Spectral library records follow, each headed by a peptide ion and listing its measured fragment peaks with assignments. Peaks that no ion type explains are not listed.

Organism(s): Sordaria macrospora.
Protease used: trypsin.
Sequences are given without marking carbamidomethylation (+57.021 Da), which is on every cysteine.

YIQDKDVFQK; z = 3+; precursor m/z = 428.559
101.072   6 imm Q
120.081   14 imm F
129.103   24 y1-18
130.086   9 y1-17
136.076   100 imm Y
147.113   15 y1
242.150   3 IQ internal
244.094   1 QD internal
244.129   1 DK internal
247.144   1 VF internal
249.160   44 a2
257.162   4 y2-18
258.145   10 y2-17
275.171   4 y2
276.134   4 FQ internal
277.154   6 b2
382.717   1 y6^2+
387.204   2 b3-18
422.241   11 y3
495.750   9 y8-17^2+
504.267   4 y8^2+
521.310   7 y4
560.801   7 y9^2+
636.336   11 y5
763.366   1 b6
764.434   5 y6
879.458   12 y7
989.489   42 y8-18
Confidence: firm

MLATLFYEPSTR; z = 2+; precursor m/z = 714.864
102.055   2 imm E
104.053   9 imm M
120.081   9 imm F
136.076   8 imm Y
155.081   1 AT-18 internal
173.092   5 AT internal
175.119   8 y1
185.128   1 LA internal
187.144   3 TL-28 internal
189.086   1 ST internal
197.128   2 TL-18 internal
215.139   5 TL internal
217.137   56 a2
233.165   2 LF-28 internal
245.131   36 b2
261.159   1 LF internal
268.165   15 LAT-18 internal
276.167   1 y2
286.175   5 LAT internal
311.137   1 FY internal
316.168   13 b3
346.175   2 y3-17
389.220   1 a4
399.208   14 b4-18
417.215   8 b4
433.244   1 ATLF internal
443.223   9 y4-17
460.251   48 y4
502.303   1 a5
512.288   5 b5-18
530.299   1 b5
571.281   1 y5-18
589.293   17 y5
659.363   2 b6-18
752.356   58 y6
882.401   2 y7-17
899.426   100 y7
1012.512   39 y8
1113.558   33 y9
1166.576   3 y10-18
1184.599   42 y10
Confidence: firm

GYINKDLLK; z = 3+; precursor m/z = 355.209
84.081   20 imm K-17
86.097   100 imm L/I
87.055   2 imm N
88.039   2 imm D
129.102   22 y1-18
130.086   11 y1-17
136.076   77 imm Y
147.112   18 y1
193.096   86 a2
221.092   6 b2
228.133   2 IN internal
229.118   2 DL internal
243.144   2 NK internal
260.195   8 y2
308.707   1 y5^2+
357.212   2 y6-17^2+
358.172   5 NKD internal
365.725   9 y6^2+
373.280   6 y3
413.754   2 y7-17^2+
422.267   7 y7^2+
470.297   4 y4-18
471.255   10 INKD internal
488.308   14 y4
616.402   12 y5
713.415   4 y6-17
730.447   23 y6
Confidence: firm

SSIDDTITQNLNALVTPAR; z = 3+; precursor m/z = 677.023
147.074   6 a2
158.092   2 y1-17
169.097   2 PA internal
173.129   6 SI-28 internal
175.072   10 b2
175.119   11 y1
183.113   1 SI-18 internal
185.128   2 AL internal
186.086   2 NA internal
187.145   1 TI-28 internal
197.128   1 TI-18 internal
200.139   5 NL-28 internal
201.122   3 SI internal
212.103   3 TQ-18 internal
215.138   2 TI internal
217.081   2 DT internal
228.134   8 NL internal
230.114   9 TQ internal
243.109   2 QN internal
270.145   14 b3-18
288.155   2 b3
299.171   3 LNA internal
314.099   7 DDT-18 internal
326.180   9 y3-17
332.108   7 DDT internal
342.175   2 NLN internal
343.207   24 y3
403.183   3 b4
413.215   1 NLNA internal
444.254   60 y4
445.193   3 IDDT internal
457.238   6 ITQN internal
518.211   3 b5
543.324   100 y5
601.245   8 b6-18
619.255   9 b6
656.409   62 y6
714.329   12 b7-18
727.444   44 y7
824.475   4 y8-17
841.489   68 y8
937.558   2 y9-17
954.563   6 y9
1051.577   5 y10-17
1068.613   6 y10
1075.480   3 b10
1297.714   3 y12
Confidence: firm

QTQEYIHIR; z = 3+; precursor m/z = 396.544
84.045   23 imm E-18
86.097   46 imm L/I
101.071   16 a1
102.055   5 imm E
110.071   19 imm H
112.087   1 imm R-17
136.076   34 imm Y
175.119   24 y1
212.103   9 b2-18
213.087   7 b2-17
223.155   3 IH-28 internal
230.113   5 b2
240.097   1 QE-18 internal
251.150   6 IH internal
258.108   3 QE internal
265.119   4 EY-28 internal
269.676   8 y4^2+
288.203   27 y2
293.113   3 EY internal
340.161   4 b3-18
341.146   1 b3-17
351.208   9 y5^2+
390.541   11 parent-18^3+
406.723   9 y6-18^2+
408.234   5 y3-17
415.728   2 y6^2+
421.170   1 QEY internal
425.261   100 y3
469.205   20 b4-18
470.189   3 b4-17
470.753   9 y7-18^2+
471.247   19 y7-17^2+
538.346   25 y4
632.268   12 b5-18
633.250   1 b5-17
701.409   11 y5
745.346   2 b6-18
830.449   8 y6
940.504   4 y7-18
Confidence: firm

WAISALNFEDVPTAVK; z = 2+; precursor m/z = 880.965
129.103   6 y1-18
130.086   2 y1-17
147.113   9 y1
157.133   2 AI-28 internal
159.091   19 imm W
171.113   2 AV internal
183.113   2 IS-18 internal
185.128   4 AI internal
201.124   6 IS internal
228.134   2 LN internal
228.171   2 y2-18
230.128   28 a2
246.181   5 y2
252.135   4 PTA-18 internal
254.151   11 AIS-18 internal
258.123   84 b2
262.118   2 NF internal
270.145   5 PTA internal
272.160   10 AIS internal
317.217   6 y3
343.198   7 AISA internal
369.214   9 VPTA internal
371.208   13 b3
418.263   2 y4
440.229   5 b4-18
458.239   5 b4
497.307   3 y5-18
501.283   3 a5
506.187   4 NFED internal
511.264   10 b5-18
515.319   100 y5
529.279   13 b5
614.387   25 y6
642.354   3 b6
729.413   15 y7
858.453   24 y8
1005.523   27 y9
1102.537   4 y10-17
1119.566   44 y10
1215.626   2 y11-17
1232.641   17 y11
1303.678   7 y12
1373.693   3 y13-17
1374.685   3 y13-17 13C
1390.716   33 y13
1391.719   36 y13 13C
1503.793   2 y14
Confidence: firm